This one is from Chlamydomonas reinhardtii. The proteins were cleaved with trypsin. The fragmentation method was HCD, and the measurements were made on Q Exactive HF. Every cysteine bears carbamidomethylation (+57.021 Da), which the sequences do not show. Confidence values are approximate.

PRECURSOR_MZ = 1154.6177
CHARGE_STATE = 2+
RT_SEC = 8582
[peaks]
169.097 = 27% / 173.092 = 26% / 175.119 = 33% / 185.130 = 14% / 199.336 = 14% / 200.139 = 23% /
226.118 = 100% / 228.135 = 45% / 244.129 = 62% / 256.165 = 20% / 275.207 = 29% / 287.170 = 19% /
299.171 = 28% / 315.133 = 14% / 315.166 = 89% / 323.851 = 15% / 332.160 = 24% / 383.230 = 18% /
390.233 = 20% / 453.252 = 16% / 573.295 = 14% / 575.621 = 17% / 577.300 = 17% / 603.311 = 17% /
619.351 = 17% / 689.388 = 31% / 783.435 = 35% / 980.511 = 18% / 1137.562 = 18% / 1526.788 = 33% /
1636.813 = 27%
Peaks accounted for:
- 226.118: b3-H2O+
- 315.166: b4+
- 244.129: b3+
- 228.135: int IN
- 783.435: b8+
- 689.388: y6+
- 275.207: y2+
- 299.171: int AIN
- 169.097: int PA
- 1636.813: y15-NH3+
- 173.092: b2+
- 332.160: int PAY
- 200.139: int IN-CO
- 256.165: int AAI
- 390.233: y3+
- 287.170: a4+
- 980.511: y9+
- 603.311: int PAYLTG
- 185.130: int AI
Best match: ATAAINIQPAYLTGAYAIDDKK
ID confidence: very likely, 90%
Modifications: none
Calculated monoisotopic mass: 2307.2111 Da
Error: +4.2 ppm
Precursor neutral mass: 2307.221 Da
Order not fixed by the main ion series: A1-T2, I5-Q8, P9-T13, G14-Y16, A17-D19